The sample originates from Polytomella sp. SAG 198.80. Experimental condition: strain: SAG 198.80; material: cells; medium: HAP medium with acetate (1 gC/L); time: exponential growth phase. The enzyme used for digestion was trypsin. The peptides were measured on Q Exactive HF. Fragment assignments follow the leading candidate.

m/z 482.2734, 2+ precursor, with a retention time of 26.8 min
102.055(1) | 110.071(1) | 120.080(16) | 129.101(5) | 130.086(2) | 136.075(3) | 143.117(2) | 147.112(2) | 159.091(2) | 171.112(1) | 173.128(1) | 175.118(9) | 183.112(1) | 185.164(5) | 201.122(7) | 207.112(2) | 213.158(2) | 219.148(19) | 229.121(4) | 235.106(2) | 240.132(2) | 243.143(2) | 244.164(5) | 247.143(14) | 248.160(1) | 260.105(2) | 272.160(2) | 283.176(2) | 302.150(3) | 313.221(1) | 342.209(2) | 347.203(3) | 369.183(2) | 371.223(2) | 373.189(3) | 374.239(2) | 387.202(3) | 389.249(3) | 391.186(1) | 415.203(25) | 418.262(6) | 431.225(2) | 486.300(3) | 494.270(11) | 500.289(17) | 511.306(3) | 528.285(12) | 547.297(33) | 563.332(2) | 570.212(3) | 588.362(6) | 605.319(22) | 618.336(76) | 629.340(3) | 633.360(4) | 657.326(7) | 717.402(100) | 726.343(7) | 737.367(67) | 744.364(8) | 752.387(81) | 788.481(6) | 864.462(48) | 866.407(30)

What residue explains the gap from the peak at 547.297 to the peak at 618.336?
Difference 71.039, in line with alanine (A) (residue mass 71.037).

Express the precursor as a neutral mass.
962.532 Da; that is (m/z − 1.00728) times 2.

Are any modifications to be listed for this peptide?
Negative.

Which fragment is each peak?
175.118 = y1 +R | 547.297 = y5 | 618.336 = y6 +A | 717.402 = y7 +V | 864.462 = y8 +F | 247.143 = b2 +VF | 342.209 = y3-NH3 | 219.148 = a2 | 143.117 = int. VA-CO | 171.112 = int. VA | 260.105 = int. AGM | 302.150 = int. GMI | 373.189 = int. AGMI | 120.080 = immonium F

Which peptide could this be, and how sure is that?
VFVAGMIAR (secure)

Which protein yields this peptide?
Ketoreductase domain-containing protein (PPAR00522_LOCUS1396, A0A7S0UK52, Polytomella parva), residues 136 to 144.

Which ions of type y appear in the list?
y1, y5, y6, y7 and y8.